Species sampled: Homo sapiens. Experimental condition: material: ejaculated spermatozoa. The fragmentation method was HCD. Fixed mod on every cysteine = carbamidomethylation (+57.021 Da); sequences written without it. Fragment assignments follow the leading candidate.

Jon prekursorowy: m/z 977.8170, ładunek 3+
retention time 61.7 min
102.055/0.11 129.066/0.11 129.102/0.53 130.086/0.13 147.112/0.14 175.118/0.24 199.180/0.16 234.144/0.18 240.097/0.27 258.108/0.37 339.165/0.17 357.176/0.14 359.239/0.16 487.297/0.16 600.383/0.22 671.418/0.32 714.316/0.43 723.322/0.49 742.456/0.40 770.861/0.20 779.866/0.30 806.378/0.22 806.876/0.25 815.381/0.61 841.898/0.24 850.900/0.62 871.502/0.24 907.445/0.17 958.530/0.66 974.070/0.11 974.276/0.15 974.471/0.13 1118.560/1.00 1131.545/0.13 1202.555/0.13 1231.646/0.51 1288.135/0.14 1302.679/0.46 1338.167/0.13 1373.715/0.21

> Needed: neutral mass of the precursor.
First m/z − 1.00728, then × 3: 2930.429 Da.

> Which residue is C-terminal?
That is arginine (R).

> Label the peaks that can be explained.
{"1118.560": "y10", "958.530": "y9", "850.900": "b17++", "815.381": "b16++", "1231.646": "y11", "723.322": "b14++", "1302.679": "y12", "714.316": "b14-H2O++", "742.456": "y7", "258.108": "b2", "671.418": "y6", "779.866": "b15++", "240.097": "b2-H2O", "806.876": "b16-NH3++", "871.502": "y8", "841.898": "b17-H2O++", "175.118": "y1", "806.378": "b16-H2O++", "600.383": "y5", "1373.715": "y13", "770.861": "b15-H2O++", "907.445": "b18++", "339.165": "b3-H2O", "359.239": "y3", "487.297": "y4", "1288.135": "y25++", "357.176": "b3", "1202.555": "b11", "102.055": "a1", "129.066": "GA internal"}

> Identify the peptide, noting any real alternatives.
* EQVANETHGHVGADLAALCSEAALQAIR [very high]

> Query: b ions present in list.
b2, b3, b11, b14, b15, b16, b17 and b18.